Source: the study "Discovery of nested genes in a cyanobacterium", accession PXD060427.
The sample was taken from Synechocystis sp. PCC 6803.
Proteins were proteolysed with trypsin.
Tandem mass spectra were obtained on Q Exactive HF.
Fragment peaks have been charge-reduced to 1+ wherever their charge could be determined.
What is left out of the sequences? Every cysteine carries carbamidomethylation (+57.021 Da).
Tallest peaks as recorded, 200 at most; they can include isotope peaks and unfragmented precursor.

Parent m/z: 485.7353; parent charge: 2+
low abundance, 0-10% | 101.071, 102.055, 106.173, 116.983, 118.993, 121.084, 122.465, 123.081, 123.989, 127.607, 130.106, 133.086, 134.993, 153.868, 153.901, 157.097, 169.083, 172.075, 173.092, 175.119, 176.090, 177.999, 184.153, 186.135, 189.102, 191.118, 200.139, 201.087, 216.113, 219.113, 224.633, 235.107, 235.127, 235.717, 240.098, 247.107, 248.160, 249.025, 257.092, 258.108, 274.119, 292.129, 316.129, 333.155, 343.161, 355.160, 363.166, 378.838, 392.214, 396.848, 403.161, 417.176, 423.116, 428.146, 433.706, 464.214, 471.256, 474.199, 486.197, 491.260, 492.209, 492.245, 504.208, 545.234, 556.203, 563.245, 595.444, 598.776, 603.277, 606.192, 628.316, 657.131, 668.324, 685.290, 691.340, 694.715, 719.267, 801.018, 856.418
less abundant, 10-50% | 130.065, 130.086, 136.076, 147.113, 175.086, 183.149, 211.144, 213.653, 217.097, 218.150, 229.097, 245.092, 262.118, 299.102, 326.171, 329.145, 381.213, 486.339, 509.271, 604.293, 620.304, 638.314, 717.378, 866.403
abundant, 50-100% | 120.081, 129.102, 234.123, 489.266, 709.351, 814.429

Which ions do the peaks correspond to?
101.07  Q immonium
102.06  E immonium
120.08  F immonium
121.08  F immonium M+1
129.10  y1-18
130.09  y1-17
130.11  y1-18 M+1
136.08  Y immonium
147.11  y1
173.09  int(AE-28)
191.12  int(FA-28)
200.14  y2-18
201.09  int(AE)
218.15  y2
219.11  int(FA)
234.12  a2
235.11  int(YA)
235.13  a2 M+1
240.10  int(EQ-18)
245.09  b2-17
258.11  int(EQ)
262.12  b2
292.13  int(QY)
316.13  b3-17
329.15  int(AEQ)
333.16  b3
363.17  int(QYA)
381.21  y3
491.26  y4-18
492.21  int(AEQY)
492.25  y4-17
509.27  y4
620.30  y5-18
638.31  y5
691.34  y6-18
709.35  y6
856.42  y7

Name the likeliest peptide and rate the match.
NFAEQYAK [very high]

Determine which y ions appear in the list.
y1, y2, y3, y4, y5, y6 and y7.